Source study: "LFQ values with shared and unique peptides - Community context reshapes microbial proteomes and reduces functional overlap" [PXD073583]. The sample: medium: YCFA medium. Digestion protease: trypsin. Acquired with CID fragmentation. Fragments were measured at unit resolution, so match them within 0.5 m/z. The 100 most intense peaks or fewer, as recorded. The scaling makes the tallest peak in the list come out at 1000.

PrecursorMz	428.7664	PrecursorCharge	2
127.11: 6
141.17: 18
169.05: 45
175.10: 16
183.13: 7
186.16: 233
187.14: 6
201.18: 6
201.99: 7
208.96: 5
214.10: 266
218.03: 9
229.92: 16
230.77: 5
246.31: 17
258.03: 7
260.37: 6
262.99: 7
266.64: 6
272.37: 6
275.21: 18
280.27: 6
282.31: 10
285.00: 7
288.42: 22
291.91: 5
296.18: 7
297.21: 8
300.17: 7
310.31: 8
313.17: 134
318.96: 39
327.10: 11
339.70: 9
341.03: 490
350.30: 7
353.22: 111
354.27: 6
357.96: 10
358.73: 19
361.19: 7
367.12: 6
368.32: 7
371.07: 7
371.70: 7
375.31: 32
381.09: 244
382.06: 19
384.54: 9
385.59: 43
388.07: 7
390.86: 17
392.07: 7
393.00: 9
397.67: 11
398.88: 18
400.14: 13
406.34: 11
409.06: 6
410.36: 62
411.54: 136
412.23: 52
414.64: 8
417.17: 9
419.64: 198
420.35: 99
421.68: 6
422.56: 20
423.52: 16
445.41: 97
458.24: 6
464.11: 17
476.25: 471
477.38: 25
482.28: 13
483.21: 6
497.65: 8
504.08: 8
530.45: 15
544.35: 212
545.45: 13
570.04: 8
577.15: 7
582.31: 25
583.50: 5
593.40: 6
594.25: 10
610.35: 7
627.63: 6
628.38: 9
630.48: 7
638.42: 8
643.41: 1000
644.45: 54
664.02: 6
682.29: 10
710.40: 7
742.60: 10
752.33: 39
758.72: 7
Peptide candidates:
  NVVVGLGAK | 95%
Mods: none
Molecular formula: C38H69N11O11
Theoretical neutral mass: 855.5178 Da
Error: +0.5 ppm
Explained intensity: 47%
Source protein: Formate--tetrahydrofolate ligase (fhs, A0A1M5PPP1)
Organism: Butyrivibrio fibrisolvens
Precursor neutral mass: 855.518 Da
Order taken from the database: N1-V2, G5-L6, G7-K9
Peak identities:
- 445.41: y5
- 544.35: y6
- 643.41: y7
- 214.10: b2
- 313.17: b3
- 412.23: b4
- 582.31: b6
- 186.16: a2
- 419.64: precursor-H2O^2
- 545.45: y6 iso1
- 583.50: b6 iso1
- 644.45: y7 iso1